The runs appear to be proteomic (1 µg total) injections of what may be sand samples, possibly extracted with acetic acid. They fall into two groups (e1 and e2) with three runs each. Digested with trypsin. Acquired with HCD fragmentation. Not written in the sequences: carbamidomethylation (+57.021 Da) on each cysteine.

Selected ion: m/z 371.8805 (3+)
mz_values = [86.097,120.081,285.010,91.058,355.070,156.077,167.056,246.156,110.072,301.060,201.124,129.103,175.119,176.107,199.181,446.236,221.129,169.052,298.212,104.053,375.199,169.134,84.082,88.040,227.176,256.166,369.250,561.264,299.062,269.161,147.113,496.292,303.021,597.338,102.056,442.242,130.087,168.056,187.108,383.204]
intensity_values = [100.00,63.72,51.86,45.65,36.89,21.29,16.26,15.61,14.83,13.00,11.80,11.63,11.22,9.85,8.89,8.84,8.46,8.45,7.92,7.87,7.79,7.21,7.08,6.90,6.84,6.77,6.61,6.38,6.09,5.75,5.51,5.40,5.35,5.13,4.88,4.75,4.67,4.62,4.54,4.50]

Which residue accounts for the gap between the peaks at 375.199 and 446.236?
Delta = 71.037; match: alanine (A) (residue mass 71.037).

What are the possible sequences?
LIAALADAEAR (confident)

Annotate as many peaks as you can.
175.12 is y1; 246.16 is y2; 375.20 is y3; 446.24 is y4; 561.26 is y5; 227.18 is b2; 298.21 is b3; 369.25 is b4; 199.18 is a2; 256.17 is int(IAA); 86.10 is imm. L/I; 88.04 is imm. D; 102.06 is imm. E

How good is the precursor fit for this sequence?
The m/z should be 371.8803 in theory, so the error is +0.6 ppm.